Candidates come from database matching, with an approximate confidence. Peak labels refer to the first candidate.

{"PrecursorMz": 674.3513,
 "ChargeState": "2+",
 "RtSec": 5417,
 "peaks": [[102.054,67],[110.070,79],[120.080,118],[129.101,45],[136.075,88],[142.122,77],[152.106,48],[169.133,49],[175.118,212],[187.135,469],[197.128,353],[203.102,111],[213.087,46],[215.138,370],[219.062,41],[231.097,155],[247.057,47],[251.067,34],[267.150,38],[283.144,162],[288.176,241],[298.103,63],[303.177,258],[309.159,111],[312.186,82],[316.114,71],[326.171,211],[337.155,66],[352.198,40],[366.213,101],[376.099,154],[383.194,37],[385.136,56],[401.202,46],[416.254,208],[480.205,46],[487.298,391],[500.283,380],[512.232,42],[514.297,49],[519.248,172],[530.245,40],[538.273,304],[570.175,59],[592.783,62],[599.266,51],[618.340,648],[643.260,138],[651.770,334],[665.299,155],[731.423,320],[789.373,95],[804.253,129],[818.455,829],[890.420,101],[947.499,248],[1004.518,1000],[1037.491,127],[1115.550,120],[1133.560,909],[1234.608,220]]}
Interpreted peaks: 102.054 immonium E; 175.118 y1; 197.128 b2-H2O; 203.102 int(TE-CO); 213.087 int(TE-H2O); 215.138 b2; 231.097 int(TE); 298.103 int(EGE-H2O); 303.177 y3; 316.114 int(EGE); 326.171 b3-H2O; 366.213 y7 2+; 383.194 b4-H2O; 401.202 b4; 487.298 y5; 512.232 b5-H2O; 530.245 b5; 599.266 b6-H2O; 618.340 y6; 731.423 y7; 818.455 y8; 947.499 y9; 1004.518 y10; 1115.550 y11-H2O; 1133.560 y11; 1234.608 y12
Plausible peptides:
1. LTEGESLMALGAR [0.99]
Calculated mass: 1346.6864 Da
Share of listed intensity explained: 61%
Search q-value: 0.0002
Protein's organism: Heligmosomoides polygyrus

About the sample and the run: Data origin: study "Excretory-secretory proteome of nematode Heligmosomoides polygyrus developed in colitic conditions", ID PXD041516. The sample was sourced from Heligmosomoides polygyrus bakeri. Proteins were cut into peptides with trypsin. Which instrument? LTQ Orbitrap Elite.